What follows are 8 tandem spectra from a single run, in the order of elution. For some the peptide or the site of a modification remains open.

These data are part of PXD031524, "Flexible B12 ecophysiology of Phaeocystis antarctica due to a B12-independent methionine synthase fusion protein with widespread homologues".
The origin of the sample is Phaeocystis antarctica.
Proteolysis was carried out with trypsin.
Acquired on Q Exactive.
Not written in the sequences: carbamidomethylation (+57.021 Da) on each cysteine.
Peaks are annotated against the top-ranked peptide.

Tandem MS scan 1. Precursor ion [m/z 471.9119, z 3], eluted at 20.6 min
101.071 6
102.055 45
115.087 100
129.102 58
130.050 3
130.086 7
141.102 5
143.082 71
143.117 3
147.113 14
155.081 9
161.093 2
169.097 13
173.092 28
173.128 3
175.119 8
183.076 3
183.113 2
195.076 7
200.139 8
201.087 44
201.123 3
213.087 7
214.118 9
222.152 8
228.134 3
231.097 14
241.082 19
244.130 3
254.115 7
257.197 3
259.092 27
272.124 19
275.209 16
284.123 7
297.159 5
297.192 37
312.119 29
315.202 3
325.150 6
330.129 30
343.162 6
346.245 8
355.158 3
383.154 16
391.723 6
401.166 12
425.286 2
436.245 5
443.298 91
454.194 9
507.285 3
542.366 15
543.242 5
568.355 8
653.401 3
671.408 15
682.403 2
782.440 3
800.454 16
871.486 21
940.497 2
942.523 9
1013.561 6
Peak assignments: 147.113 = y1; 275.209 = y2; 346.245 = y3; 443.298 = y4; 222.152 = y4^2; 542.366 = y5; 671.408 = y6; 800.454 = y7; 871.486 = y8; 436.245 = y8^2; 942.523 = y9; 1013.561 = y10; 507.285 = y10^2; 143.082 = b2; 272.124 = b3; 401.166 = b4; 543.242 = b6; 129.102 = y1-H2O; 130.086 = y1-NH3; 257.197 = y2-H2O; 425.286 = y4-H2O; 653.401 = y6-H2O; 782.440 = y7-H2O; 391.723 = y7-H2O^2; 254.115 = b3-H2O; 383.154 = b4-H2O; 454.194 = b5-H2O; 115.087 = a2; 244.130 = a3; 141.102 = PA-CO internal; 169.097 = PA internal; 173.092 = AE-CO internal; 183.076 = AE-H2O internal; 200.139 = AK internal; 201.087 = AE internal; 214.118 = AAA internal; 231.097 = EE-CO internal; 241.082 = EE-H2O internal; 259.092 = EE internal; 297.192 = PAK internal; 312.119 = AEE-H2O internal; 330.129 = AEE internal; 343.162 = EAAA internal; 102.055 = immonium E
Potential peptides:
- AAEEAAAEEVPAKK (near certain, 99%)
Theoretical neutral mass: 1412.7147 Da
Matched intensity: 90%
Source protein: RRM domain-containing protein (PANT1444_LOCUS19668, A0A7S0I2A3)
Protein positions: 85-98
Precursor neutral mass: 1412.714 Da

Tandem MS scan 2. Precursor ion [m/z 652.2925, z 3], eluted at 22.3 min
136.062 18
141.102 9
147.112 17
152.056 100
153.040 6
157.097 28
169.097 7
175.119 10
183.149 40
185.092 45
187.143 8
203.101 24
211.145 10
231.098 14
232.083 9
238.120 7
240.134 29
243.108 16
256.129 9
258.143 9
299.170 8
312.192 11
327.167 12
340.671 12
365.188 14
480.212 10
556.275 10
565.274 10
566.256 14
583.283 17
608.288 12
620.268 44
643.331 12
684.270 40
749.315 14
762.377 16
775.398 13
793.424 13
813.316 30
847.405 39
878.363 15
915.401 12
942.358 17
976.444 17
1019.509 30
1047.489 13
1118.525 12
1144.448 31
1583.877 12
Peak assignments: 147.112 = y1; 365.188 = y3; 480.212 = y4; 684.270 = y6; 813.316 = y7; 942.358 = y8; 1144.448 = y10; 258.143 = b2; 749.315 = y7-CH4SO; 620.268 = y11-H2O^2; 240.134 = b2-H2O; 583.283 = b5-H2O; 340.671 = b6-H2O^2; 793.424 = b7-H2O; 312.192 = TPI internal; 327.167 = QTP internal
Potential peptides:
- EKNQTPITTEEGM[+15.9949]DM[+15.9949]AK (very likely, 90%)
Theoretical neutral mass: 1953.8660 Da
Matched intensity: 34%
Source protein: Uncharacterized protein (PANT1444_LOCUS16950, A0A7S0F3M7)
Protein positions: 148-164
Precursor neutral mass: 1953.856 Da

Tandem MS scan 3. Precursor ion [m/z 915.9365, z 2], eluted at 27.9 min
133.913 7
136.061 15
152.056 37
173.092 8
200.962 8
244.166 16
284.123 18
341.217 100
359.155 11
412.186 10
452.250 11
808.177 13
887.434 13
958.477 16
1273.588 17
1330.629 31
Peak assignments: 244.166 = y2; 341.217 = y3; 887.434 = y8; 958.477 = y9; 1330.629 = y13; 173.092 = b2; 452.250 = y4-NH3; 284.123 = b3-H2O; 412.186 = b4-H2O; 359.155 = TEQ internal
Potential peptides:
- ATEQAGDLSASTTEQPPK (very likely, 90%)
Theoretical neutral mass: 1829.8643 Da
Matched intensity: 71%
Source protein: Uncharacterized protein (PANT1444_LOCUS20355, A0A7S0I458)
Protein positions: 166-183
Precursor neutral mass: 1829.858 Da

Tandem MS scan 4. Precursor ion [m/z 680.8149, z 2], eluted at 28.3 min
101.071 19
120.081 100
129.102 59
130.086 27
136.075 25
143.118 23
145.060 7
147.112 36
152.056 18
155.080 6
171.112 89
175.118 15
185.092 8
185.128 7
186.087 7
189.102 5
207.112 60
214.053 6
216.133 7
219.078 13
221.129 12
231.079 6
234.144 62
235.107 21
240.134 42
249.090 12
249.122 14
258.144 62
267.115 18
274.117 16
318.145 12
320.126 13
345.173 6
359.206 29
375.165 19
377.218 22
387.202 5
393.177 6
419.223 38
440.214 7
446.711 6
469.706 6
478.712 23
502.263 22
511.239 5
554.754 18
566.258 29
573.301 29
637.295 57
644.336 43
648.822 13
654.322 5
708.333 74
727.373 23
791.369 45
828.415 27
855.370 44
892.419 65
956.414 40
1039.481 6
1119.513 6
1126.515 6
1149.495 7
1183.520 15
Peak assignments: 147.112 = y1; 234.144 = y2; 419.223 = y4; 566.258 = y5; 637.295 = y6; 708.333 = y7; 855.370 = y8; 956.414 = y9; 478.712 = y9^2; 171.112 = b2; 258.144 = b3; 129.102 = y1-H2O; 130.086 = y1-NH3; 216.133 = y2-H2O; 345.173 = y3-NH3; 502.263 = y5-CH4SO; 573.301 = y6-CH4SO; 644.336 = y7-CH4SO; 791.369 = y8-CH4SO; 892.419 = y9-CH4SO; 446.711 = y9-CH4SO^2; 469.706 = y9-H2O^2; 1039.481 = y10-CH4SO; 1126.515 = y11-CH4SO; 240.134 = b3-H2O; 387.202 = b4-H2O; 143.118 = a2; 145.060 = GS internal; 186.087 = GQ internal; 207.112 = SF-CO internal; 219.078 = M[+15.9949]A internal; 221.129 = FT-CO internal; 231.079 = TM[+15.9949]-H2O internal; 235.107 = SF internal; 249.090 = TM[+15.9949] internal; 249.122 = FT internal; 320.126 = TM[+15.9949]A internal; 393.177 = GSFT internal; 101.071 = immonium Q; 120.081 = immonium F
Potential peptides:
- IGSFTM[+15.9949]AAM[+15.9949]GQSK (near certain, 99%)
Theoretical neutral mass: 1359.6163 Da
Matched intensity: 79%
Source protein: magnesium chelatase (PANT1444_LOCUS16355, A0A6T7T859)
Protein positions: 162-174
Precursor neutral mass: 1359.615 Da

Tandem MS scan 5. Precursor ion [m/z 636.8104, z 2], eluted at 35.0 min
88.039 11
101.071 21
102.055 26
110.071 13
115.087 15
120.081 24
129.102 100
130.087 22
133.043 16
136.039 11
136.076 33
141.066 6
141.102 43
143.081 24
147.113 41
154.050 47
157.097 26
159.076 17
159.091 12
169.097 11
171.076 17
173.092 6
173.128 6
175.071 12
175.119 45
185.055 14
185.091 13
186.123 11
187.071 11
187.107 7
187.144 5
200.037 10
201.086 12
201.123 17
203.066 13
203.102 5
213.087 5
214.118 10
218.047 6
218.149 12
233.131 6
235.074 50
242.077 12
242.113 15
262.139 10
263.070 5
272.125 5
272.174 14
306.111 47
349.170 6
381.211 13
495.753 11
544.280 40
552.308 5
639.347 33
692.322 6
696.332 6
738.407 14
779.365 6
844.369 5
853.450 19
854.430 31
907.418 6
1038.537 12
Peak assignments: none made
Potential peptides: unidentified
Precursor neutral mass: 1271.606 Da

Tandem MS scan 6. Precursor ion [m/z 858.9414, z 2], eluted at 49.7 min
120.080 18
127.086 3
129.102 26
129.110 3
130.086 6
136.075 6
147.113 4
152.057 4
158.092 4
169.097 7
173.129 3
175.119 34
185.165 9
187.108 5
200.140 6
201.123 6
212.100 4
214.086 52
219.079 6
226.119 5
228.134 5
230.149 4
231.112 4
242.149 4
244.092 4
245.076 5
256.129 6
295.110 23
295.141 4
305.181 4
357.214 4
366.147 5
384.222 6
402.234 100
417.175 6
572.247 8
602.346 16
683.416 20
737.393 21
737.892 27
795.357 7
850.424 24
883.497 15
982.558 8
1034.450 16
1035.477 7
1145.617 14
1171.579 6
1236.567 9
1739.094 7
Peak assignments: 175.119 = y1; 683.416 = y6; 883.497 = y8; 982.558 = y9; 1145.617 = y10; 737.393 = y13^2; 244.092 = b2; 572.247 = b5; 1034.450 = b9; 158.092 = y1-NH3; 850.424 = parent-NH3^2; 136.075 = immonium Y; 737.892 = y13^2 M+1
Potential peptides:
- NEGRDYVAEGPQILR (very likely, 90%)
Theoretical neutral mass: 1715.8591 Da
Matched intensity: 33%
Source protein: Ribulose bisphosphate carboxylase large chain (rbcL, G9FID8)
Protein positions: 435-449
Precursor neutral mass: 1715.868 Da

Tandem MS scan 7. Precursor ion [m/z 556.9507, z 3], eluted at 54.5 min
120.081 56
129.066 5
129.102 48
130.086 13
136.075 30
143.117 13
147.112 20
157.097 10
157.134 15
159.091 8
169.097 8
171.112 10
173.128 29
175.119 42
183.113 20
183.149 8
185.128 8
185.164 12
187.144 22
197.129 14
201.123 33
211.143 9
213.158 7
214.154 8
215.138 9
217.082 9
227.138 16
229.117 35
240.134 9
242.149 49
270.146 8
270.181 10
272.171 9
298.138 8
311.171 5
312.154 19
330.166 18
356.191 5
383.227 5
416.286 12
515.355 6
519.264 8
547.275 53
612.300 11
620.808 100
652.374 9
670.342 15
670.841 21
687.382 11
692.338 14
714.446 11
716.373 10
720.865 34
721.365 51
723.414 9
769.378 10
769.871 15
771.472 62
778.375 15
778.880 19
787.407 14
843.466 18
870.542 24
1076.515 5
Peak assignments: 175.119 = y1; 620.808 = y11^2; 670.342 = y12^2; 720.865 = y13^2; 778.375 = y14^2; 229.117 = b2; 330.166 = b3; 787.407 = y7-NH3; 1076.515 = y10-NH3; 612.300 = y11-NH3^2; 769.378 = y14-H2O^2; 769.871 = y14-NH3^2; 312.154 = b3-H2O; 201.123 = a2; 120.081 = immonium F; 670.841 = y12^2 M+1; 721.365 = y13^2 M+1; 778.880 = y14^2 M+1
Potential peptides:
- LDTVFGTMTRPSSTR (very likely, 90%)
Theoretical neutral mass: 1667.8301 Da
Matched intensity: 42%
Source protein: Large ribosomal subunit protein uL4 C-terminal domain-containing protein (PANT1444_LOCUS7470, A0A7S0EDW9)
Protein positions: 258-272
Precursor neutral mass: 1667.830 Da

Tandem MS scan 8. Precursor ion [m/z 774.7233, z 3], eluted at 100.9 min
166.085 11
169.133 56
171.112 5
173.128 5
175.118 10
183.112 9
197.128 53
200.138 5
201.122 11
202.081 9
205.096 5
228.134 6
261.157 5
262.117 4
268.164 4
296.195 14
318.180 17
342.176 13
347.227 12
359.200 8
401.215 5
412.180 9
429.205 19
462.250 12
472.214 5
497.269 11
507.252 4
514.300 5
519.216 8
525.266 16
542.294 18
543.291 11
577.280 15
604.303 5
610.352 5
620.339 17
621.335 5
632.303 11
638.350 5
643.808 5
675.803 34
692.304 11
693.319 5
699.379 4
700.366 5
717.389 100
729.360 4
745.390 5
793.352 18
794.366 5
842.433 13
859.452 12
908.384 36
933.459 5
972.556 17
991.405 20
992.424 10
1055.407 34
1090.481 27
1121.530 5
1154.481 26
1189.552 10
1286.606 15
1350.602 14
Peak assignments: 347.227 = y3; 462.250 = y4; 577.280 = y5; 692.304 = y6; 793.352 = y7; 908.384 = y8; 1055.407 = y9; 1154.481 = y10; 1350.602 = y12; 675.803 = y12^2; 201.122 = b2; 429.205 = b4; 542.294 = b5; 859.452 = b8; 972.556 = b9; 1090.481 = y10-CH4SO; 1189.552 = y11-CH4SO; 1286.606 = y12-CH4SO; 643.808 = y12-CH4SO^2; 183.112 = b2-H2O; 412.180 = b4-NH3; 525.266 = b5-NH3; 638.350 = b6-NH3; 842.433 = b8-NH3; 173.128 = a2; 401.215 = a4; 169.133 = PV-CO internal; 171.112 = GL internal; 197.128 = PV internal; 200.138 = NL-CO internal; 202.081 = SN internal; 205.096 = FG internal; 228.134 = NL internal; 261.157 = IF internal; 268.164 = GLP internal; 296.195 = PVV internal; 318.180 = IFG internal; 342.176 = NNL internal
Potential peptides:
- LSNNLIFGLPVVM[+15.9949]DTDDDSIK (near certain, 99%)
Theoretical neutral mass: 2321.1461 Da
Matched intensity: 68%
Source protein: Sulfate adenylyltransferase (PANT1444_LOCUS11596, A0A7S0HQS1)
Protein positions: 102-122
Precursor neutral mass: 2321.148 Da